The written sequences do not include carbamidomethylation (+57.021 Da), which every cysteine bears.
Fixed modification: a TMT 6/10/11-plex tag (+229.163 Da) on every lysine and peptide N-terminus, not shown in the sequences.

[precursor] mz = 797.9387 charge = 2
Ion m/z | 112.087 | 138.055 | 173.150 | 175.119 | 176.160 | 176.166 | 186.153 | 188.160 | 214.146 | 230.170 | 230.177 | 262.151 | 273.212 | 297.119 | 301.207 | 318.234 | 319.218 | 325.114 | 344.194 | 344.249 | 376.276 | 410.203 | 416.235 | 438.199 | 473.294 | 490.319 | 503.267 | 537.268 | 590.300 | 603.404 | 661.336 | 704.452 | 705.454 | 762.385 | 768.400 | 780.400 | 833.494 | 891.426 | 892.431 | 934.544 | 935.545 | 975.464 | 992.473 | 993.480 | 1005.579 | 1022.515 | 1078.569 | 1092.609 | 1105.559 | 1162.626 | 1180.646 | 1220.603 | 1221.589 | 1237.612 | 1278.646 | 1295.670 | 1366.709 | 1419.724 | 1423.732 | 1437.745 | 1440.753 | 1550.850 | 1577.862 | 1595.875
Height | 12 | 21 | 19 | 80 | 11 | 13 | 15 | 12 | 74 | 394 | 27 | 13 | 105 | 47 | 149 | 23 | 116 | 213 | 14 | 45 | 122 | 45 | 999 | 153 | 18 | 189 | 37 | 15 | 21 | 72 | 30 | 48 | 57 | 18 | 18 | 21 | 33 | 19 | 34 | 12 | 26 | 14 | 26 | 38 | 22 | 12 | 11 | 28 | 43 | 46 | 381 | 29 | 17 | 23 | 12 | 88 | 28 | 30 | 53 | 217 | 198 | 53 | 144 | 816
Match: AN[+0.9840]SSATETINK (99%)
Formula: C61[13C]8H117N15[15N]2O25
Share of listed intensity explained: 42%
Bonds covered: 10 of 10
Source protein: Desmoplakin (DSP, P15924)
Species: Homo sapiens
Neutral mass: 1593.863 Da
Ions assigned: 416.235 is b2 | 230.170 is whole tag | 490.319 is y2 | 301.207 is b1 | 376.276 is y1 | 273.212 is a1 | 603.404 is y3 | 704.452 is y4 | 1162.626 is y9-NH3 | 1105.559 is b9 | 503.267 is b3 | 833.494 is y5 | 661.336 is b5 | 1092.609 is y8 | 992.473 is b8 | 1005.579 is y7 | 590.300 is b4 | 891.426 is b7 | 762.385 is b6 | 473.294 is y2-NH3 | 934.544 is y6

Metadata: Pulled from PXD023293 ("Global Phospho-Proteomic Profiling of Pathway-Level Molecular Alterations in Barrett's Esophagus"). Organism of origin: Homo sapiens. Sample conditions: material: esophageal biopsy; multiplexed: Barrett's esophagus, paired adjacent normal and non-Barrett's control biopsies. Digestion of the proteins employed trypsin. Mass spectrometer: Q Exactive HF-X. Processing: isotope clusters collapsed and converted to charge 1; other peaks left as measured.